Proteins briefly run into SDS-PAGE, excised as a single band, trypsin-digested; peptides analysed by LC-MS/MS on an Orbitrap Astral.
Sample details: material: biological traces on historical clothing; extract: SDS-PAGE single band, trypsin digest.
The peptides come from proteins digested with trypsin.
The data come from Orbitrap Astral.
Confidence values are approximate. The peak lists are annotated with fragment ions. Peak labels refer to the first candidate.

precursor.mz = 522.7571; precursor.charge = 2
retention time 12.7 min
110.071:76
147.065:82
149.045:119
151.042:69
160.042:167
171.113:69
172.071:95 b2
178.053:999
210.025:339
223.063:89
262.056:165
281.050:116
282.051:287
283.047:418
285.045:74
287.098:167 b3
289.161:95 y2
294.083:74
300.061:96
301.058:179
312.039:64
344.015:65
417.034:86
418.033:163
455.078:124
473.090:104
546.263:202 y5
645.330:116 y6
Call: NGDLVAADNR
P(correct): 90%
Mods: none
Elemental formula: C41H69N15O17
Calculated mass: 1043.4996 Da
Precursor error: +0.1 ppm
Intensity explained: 14%
Backbone bonds with an ion: 5 of 9
Measured neutral mass: 1043.500 Da
Residues the ladder does not order: N1-G2, A6-D8, N9-R10